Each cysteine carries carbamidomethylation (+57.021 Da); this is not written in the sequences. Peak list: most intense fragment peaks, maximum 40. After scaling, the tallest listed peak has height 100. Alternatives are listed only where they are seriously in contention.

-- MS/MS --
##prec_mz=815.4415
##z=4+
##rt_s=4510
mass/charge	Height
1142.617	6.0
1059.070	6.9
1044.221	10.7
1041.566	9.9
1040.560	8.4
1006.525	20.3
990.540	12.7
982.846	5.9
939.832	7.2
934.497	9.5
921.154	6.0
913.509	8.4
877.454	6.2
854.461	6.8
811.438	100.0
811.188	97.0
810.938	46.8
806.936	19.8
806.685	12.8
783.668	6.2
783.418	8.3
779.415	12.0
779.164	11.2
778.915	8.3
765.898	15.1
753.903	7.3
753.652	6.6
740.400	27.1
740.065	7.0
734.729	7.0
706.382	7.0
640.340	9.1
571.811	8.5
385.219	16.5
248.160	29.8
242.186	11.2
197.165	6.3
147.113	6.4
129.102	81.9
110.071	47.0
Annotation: {"y1 +K": 147.113, "y2 +T": 248.160, "y3 +H": 385.219, "y8": 913.509, "y9 +Q": 1041.566, "y10 +T": 1142.617, "y10++": 571.811, "y11++ +H": 640.340, "y19+++": 740.400, "y24+++": 939.832, "y25+++ +E": 982.846, "y26+++ +A": 1006.525, "y27+++ +L": 1044.221, "y27++++": 783.418, "b2 +KL": 242.186, "b9": 1040.560, "b15++": 877.454, "b17++ +LL": 990.540, "b18++ +H": 1059.070, "b18+++": 706.382, "b19+++ +T": 740.065, "b24+++": 921.154, "y1-H2O": 129.102, "precursor-H2O++++": 810.938, "precursor-NH3++++": 811.188, "imm H": 110.071, "y27++++ M+1": 783.668, "precursor-NH3++++ M+1": 811.438}
Best match: KLAEQELLDSNERVQLLHTQNTSLIHTK (high)
Calculated monoisotopic mass: 3257.7368 Da | Error: +0.0 ppm | Intensity explained: 83% | Protein match: Myosin-3 (MYH3, P11055) | Species: Homo sapiens | Observed mass: 3257.737 Da

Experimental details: Material from Homo sapiens was analysed. Cleavage enzyme: trypsin. Note that fragmentation was by HCD.